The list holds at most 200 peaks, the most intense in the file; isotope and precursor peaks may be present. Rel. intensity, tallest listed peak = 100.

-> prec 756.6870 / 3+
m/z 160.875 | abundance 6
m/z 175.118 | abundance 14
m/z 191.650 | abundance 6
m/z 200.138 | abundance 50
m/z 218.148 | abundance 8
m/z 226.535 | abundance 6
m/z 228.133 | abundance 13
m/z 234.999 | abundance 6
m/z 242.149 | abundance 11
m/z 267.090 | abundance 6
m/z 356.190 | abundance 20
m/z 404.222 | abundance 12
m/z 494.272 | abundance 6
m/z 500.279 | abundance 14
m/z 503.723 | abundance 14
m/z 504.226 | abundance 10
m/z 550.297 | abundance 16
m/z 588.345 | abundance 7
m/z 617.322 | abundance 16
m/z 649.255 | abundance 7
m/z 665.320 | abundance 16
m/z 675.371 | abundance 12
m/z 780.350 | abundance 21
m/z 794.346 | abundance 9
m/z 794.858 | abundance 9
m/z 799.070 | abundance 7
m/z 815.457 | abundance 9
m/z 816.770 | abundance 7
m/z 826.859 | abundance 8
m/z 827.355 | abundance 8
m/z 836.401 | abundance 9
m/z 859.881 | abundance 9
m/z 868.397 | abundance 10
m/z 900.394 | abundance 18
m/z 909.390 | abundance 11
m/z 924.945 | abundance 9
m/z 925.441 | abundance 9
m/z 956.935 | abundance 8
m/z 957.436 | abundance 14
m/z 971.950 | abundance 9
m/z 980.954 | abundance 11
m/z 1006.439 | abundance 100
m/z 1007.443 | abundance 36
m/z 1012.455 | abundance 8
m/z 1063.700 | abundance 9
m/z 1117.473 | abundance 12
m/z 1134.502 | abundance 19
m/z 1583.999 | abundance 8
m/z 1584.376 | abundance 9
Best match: NLQLFM[+15.9949]ENKQPEDDLFDR (prob. 99%)
Mods: oxidation on M6
Formula: C98H150N26O34S
Calculated monoisotopic mass: 2267.0528 Da
Mass error: -6.0 ppm
Share of listed intensity explained: 70%
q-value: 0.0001
Source protein: DNA topoisomerase 1 (Top1, Q04750)
Location: 552-569
Taxon: Mus musculus
Order not fixed by the main ion series: N1-L2, M6-K9, L15-D17
Assigned peaks:
* 175.12 = y1
* 200.14 = a2
* 228.13 = b2
* 242.15 = internal-LQ
* 356.19 = b3
* 503.72 = y8^2+
* 504.23 = y8^2+ iso1
* 550.30 = y4
* 665.32 = y5
* 780.35 = y6
* 794.86 = y13-CH4SO^2+
* 826.86 = y13^2+
* 827.36 = y13^2+ iso1
* 859.88 = b14^2+
* 868.40 = y14-CH4SO^2+
* 900.39 = y14^2+
* 909.39 = y7
* 956.94 = y15^2+
* 957.44 = y15^2+ iso1
* 980.95 = b16-H2O^2+
* 1006.44 = y8
* 1007.44 = y8 iso1
* 1012.46 = y16-NH3^2+
* 1117.47 = y9-NH3
* 1134.50 = y9

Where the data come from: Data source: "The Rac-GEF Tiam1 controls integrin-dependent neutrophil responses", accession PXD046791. The sample comes from Mus musculus. Peptides were produced with trypsin as the protease. Fragmentation: HCD; instrument: Orbitrap Fusion Lumos.